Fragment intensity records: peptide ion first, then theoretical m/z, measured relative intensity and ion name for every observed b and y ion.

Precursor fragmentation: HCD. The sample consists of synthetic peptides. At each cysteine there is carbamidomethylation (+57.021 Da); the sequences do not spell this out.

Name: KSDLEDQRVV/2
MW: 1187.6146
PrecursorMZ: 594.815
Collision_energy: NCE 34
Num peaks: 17
118.086 2 y1
216.134 10 b2
217.155 2 y2
331.161 15 b3
373.256 6 y3
444.245 4 b4
486.741 15 b8++
501.314 100 y4
536.275 8 b9++
573.288 5 b5
616.341 22 y5
688.315 22 b6
745.384 30 y6
816.373 1 b7
858.468 36 y7
973.495 39 y8
1060.527 79 y9

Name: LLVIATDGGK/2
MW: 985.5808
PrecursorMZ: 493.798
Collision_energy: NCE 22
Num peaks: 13
227.175 70 b2
261.156 2 y3
326.244 27 b3
376.183 1 y4
380.714 18 y8++
437.256 2 y9++
439.328 5 b4
477.230 9 y5
510.365 2 b5
548.267 34 y6
661.352 58 y7
760.420 100 y8
873.504 7 y9

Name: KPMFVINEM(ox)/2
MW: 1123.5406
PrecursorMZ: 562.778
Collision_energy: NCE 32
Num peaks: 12
166.053 100 y1
226.155 14 b2
295.096 21 y2
357.195 17 b3
409.139 22 y3
480.255 2 b8++
504.264 31 b4
603.332 71 b5
621.291 2 y5
716.416 51 b6
830.459 32 b7
959.502 31 b8

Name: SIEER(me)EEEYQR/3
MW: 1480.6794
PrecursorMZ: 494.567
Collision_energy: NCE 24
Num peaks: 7
201.123 8 b2
466.241 2 y3
512.246 1 y7++
576.768 10 y8++
595.283 2 y4
641.289 100 y9++
697.831 2 y10++

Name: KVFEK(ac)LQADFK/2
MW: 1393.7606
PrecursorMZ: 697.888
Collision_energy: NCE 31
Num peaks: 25
147.113 23 y1
228.171 13 b2
294.181 78 y2
337.697 2 b5++
375.239 7 b3
394.239 1 b6++
409.208 13 y3
446.250 2 y7++
458.269 3 b7++
480.245 20 y4
504.282 8 b4
551.301 1 b9++
584.306 7 y9++
608.304 21 y5
674.387 12 b5
721.388 28 y6
787.471 17 b6
891.493 28 y7
915.530 9 b7
986.567 8 b8
1020.536 27 y8
1101.594 46 b9
1167.604 100 y9
1248.662 8 b10
1266.673 32 y10

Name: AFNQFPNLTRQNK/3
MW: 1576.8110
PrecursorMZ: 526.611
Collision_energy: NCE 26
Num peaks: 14
147.113 8 y1
219.113 21 b2
333.156 4 b3
437.249 4 y7++
485.775 47 y8++
559.309 45 y9++
623.339 20 y10++
646.363 2 y5
680.360 100 y11++
716.360 4 b12++
753.894 7 y12++
873.490 2 y7
970.543 14 y8
1117.611 3 y9

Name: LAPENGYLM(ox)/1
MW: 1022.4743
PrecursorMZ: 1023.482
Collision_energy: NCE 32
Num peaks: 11
166.053 26 y1
185.128 4 b2
279.137 54 y2
411.224 2 b4
442.201 12 y3
499.222 8 y4
613.265 15 y5
745.352 10 b7
839.360 100 y7
858.436 7 b8
910.398 4 y8

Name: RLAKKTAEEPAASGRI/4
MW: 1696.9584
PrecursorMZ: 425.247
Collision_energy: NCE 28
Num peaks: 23
216.632 5 y4++
252.150 5 y5++
270.192 1 b2
299.213 2 b5++
336.195 11 y7++
341.230 5 b3
343.201 8 b9+++
345.224 16 y3
375.552 54 b10+++
385.256 3 b7++
399.231 5 b11+++
422.910 1 b12+++
432.257 66 y4
449.777 11 b8++
469.325 3 b4
503.294 83 y5
514.298 100 b9++
562.825 8 b10++
574.331 17 y6
597.419 1 b5
598.343 44 b11++
633.862 7 b12++
671.383 4 y7

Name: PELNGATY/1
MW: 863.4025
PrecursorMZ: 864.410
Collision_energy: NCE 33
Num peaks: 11
182.081 3 y1
227.103 100 b2
283.129 18 y2
340.187 57 b3
354.166 1 y3
454.230 30 b4
511.251 13 b5
525.230 3 y5
582.288 19 b6
638.314 10 y6
683.336 9 b7

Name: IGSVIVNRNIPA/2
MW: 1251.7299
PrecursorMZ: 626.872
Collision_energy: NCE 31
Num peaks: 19
171.113 8 b2
187.108 100 y2
258.145 12 b3
300.192 3 y3
357.213 15 b4
448.769 2 y8++
470.297 4 b5
477.280 8 b9++
533.822 3 b10++
569.366 2 b6
570.336 2 y5
684.379 19 y6
783.447 39 y7
896.531 38 y8
953.553 24 b9
995.600 5 y9
1066.637 50 b10
1082.632 4 y10
1139.653 10 y11